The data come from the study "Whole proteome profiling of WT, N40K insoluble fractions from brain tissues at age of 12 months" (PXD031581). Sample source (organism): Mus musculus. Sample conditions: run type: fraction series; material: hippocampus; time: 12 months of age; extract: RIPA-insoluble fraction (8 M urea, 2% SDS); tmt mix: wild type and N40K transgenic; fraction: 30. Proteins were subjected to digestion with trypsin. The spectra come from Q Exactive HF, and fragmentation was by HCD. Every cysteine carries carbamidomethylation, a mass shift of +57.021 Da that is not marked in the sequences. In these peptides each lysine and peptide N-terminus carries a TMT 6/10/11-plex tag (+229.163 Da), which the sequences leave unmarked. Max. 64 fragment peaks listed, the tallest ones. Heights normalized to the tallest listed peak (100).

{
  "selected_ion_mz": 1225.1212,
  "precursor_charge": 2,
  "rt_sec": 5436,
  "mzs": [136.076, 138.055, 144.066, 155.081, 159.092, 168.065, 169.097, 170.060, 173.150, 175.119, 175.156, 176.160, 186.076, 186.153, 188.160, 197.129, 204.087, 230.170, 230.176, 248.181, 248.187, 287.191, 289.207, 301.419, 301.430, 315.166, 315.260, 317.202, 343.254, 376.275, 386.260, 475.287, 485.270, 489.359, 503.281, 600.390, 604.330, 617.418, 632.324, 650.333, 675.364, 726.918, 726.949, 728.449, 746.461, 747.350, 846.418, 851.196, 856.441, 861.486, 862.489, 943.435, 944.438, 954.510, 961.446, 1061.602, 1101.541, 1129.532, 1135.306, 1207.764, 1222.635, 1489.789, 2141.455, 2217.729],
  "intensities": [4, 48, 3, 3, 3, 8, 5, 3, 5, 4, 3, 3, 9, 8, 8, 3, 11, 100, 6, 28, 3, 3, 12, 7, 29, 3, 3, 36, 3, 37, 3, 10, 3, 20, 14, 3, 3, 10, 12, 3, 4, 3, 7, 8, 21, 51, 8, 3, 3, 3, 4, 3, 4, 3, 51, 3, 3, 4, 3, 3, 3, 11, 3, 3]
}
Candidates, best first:
1. SWEDVDPAVCSLDEQLK (0.99)
Mods: only the fixed ones; Chemical formula: C101[13C]8H171N23[15N]2O36S; Precursor error: +1.2 ppm; Bonds covered: 13 of 16; Protein match: Microtubule-associated protein 1S (Map1s, Q8C052); Species: Mus musculus; Precursor neutral mass: 2448.228 Da
Ion assignments: 159.092 [imm(W)]; 169.097 [int. PA]; 230.170 [intact tag]; 289.207 [a1]; 317.202 [b1]; 376.275 [y1]; 475.287 [a2]; 485.270 [b2-H2O]; 489.359 [y2]; 503.281 [b2]; 600.390 [y3-NH3]; 604.330 [a3]; 617.418 [y3]; 632.324 [b3]; 728.449 [y4-H2O]; 746.461 [y4]; 747.350 [b4]; 846.418 [b5]; 861.486 [y5]; 943.435 [b6-H2O]; 961.446 [b6]; 1061.602 [y7]; 1101.541 [a8]; 1129.532 [b8]